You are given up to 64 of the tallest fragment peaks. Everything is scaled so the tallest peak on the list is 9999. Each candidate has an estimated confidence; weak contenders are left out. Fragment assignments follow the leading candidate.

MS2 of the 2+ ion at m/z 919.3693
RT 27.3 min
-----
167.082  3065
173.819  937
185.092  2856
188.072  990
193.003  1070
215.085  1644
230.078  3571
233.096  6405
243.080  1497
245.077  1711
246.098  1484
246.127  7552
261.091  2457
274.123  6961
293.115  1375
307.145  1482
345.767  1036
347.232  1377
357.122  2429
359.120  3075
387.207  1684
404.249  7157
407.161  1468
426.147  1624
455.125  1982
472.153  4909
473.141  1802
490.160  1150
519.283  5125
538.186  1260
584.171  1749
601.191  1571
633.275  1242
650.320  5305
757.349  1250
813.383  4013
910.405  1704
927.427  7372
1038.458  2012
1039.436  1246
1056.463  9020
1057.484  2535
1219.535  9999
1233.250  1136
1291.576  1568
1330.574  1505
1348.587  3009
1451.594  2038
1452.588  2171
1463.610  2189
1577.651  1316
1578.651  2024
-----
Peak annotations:
347.232 y3
404.249 y4
519.283 y5
650.320 y6
813.383 y7
927.427 y8
1056.463 y9
1219.535 y10
1348.587 y11
1463.610 y12
1577.651 y13
261.091 b2
490.160 b4
910.405 y8-NH3
1038.458 y9-H2O
1039.436 y9-NH3
1330.574 y11-H2O
243.080 b2-H2O
357.122 b3-H2O
472.153 b4-H2O
473.141 b4-NH3
601.191 b5-H2O
233.096 a2
230.078 int(ND)
245.077 int(DE)
293.115 int(EY)
359.120 int(NDE)
407.161 int(YEN)
1578.651 y13 M+1
Top hit: EMNDEYENYMDGSLK
Confidence in the match: near certain
Modified residues: none
Chemical formula: C76H112N18O31S2
Calculated mass: 1836.7182 Da
Precursor error: +3.2 ppm
Matched intensity: 66%
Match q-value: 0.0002

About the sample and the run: Recorded for this sample: organism: Plasmodium falciparum; strain: NF54; extract: streptavidin pull-down of biotinylated proteins; method: nanoLC-MS/MS Orbitrap Exploris 480 DDA positive mode. The protease here was trypsin. Fragmented using HCD.